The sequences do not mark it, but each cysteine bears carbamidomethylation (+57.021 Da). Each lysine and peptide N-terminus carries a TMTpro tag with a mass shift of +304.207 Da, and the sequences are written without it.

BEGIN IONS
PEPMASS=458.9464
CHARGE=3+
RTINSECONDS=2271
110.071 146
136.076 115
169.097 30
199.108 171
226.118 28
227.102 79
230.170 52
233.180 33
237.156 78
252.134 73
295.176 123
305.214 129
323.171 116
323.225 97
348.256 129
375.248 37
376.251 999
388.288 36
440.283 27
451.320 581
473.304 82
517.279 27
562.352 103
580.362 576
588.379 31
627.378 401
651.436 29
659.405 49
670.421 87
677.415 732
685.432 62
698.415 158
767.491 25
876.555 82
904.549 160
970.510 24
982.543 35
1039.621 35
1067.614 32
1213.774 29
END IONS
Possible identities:
  APPGAPEK: high
Modified residues: only the fixed ones; Elemental formula: C50[13C]14H105N11[15N]4O17; Calculated monoisotopic mass: 1373.8164 Da; Precursor mass error: +0.7 ppm; Share of listed intensity explained: 77%; Backbone bonds with an ion: 6 of 7; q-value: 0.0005; Protein's organism: Rattus norvegicus; Measured neutral mass: 1373.817 Da
Peak annotations:
| m/z | ion |
|---|---|
| 169.097 | internal AP |
| 199.108 | internal PE-CO |
| 226.118 | internal PGA |
| 227.102 | internal PE |
| 252.134 | internal PPG |
| 305.214 | tag ion |
| 323.171 | internal PPGA |
| 348.256 | a1+ |
| 376.251 | b1+ |
| 451.320 | y1+ |
| 473.304 | b2+ |
| 562.352 | y2-H2O+ |
| 580.362 | y2+ |
| 627.378 | b4+ |
| 659.405 | y3-H2O+ |
| 670.421 | a5+ |
| 677.415 | y3+ |
| 698.415 | b5+ |

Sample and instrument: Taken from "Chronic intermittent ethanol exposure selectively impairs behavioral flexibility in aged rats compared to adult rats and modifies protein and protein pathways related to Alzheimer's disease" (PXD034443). Sample species: Rattus norvegicus. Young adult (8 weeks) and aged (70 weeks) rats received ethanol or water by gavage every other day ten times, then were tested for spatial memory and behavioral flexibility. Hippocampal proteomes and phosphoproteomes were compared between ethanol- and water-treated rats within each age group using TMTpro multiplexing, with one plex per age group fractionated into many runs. Sample conditions: material: hippocampus; time: aged (70 weeks old at start); tmt mix: ethanol gavage and water gavage rats; fraction: 1. Proteins were cut into peptides with trypsin. Acquisition instrument: Q Exactive HF.